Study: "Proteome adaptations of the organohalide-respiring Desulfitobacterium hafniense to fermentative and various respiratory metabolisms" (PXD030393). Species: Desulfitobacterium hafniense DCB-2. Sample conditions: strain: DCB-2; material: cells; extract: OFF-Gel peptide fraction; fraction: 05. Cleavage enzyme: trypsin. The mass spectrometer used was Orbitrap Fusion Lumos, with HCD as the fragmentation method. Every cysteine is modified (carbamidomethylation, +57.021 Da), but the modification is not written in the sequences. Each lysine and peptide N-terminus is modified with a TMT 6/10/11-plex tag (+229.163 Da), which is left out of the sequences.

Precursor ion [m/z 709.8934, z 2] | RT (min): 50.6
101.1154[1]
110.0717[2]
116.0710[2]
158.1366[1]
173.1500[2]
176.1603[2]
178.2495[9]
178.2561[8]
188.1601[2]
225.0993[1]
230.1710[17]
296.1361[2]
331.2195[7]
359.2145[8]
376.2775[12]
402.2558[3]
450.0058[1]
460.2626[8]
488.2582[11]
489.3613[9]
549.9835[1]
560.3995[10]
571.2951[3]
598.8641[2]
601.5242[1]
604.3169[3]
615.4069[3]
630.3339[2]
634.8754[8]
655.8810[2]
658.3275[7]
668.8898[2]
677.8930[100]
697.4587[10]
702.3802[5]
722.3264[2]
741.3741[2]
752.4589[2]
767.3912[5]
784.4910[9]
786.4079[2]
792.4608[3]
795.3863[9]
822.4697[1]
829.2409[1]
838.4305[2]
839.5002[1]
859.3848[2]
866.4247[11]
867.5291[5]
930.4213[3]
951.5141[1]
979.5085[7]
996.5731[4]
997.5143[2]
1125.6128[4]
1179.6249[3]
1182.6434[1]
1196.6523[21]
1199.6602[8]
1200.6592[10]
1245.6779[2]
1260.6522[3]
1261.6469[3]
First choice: EEM(+15.99)SHALK [0.99]
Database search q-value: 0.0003
Protein: Recombinase RmuC (Dhaf_3231, B8G1J7)
Protein positions: 83-90
Species: Desulfitobacterium hafniense
Precursor neutral mass: 1417.772 Da
Annotation: 677.8930: parent-CH4SO^2, 230.1710: tag ion, 376.2775: y1, 488.2582: b2, 866.4247: b6-CH4SO, 560.3995: y3, 697.4587: y4, 795.3863: b5-CH4SO, 489.3613: y2, 784.4910: y5, 460.2626: a2, 359.2145: b1, 658.3275: b4-CH4SO, 979.5085: b7-CH4SO, 331.2195: a1, 867.5291: y6-CH4SO, 996.5731: y7-CH4SO, 571.2951: b3-CH4SO, 930.4213: b6, 110.0717: imm(H), 859.3848: b5, 722.3264: b4, 296.1361: internal SHA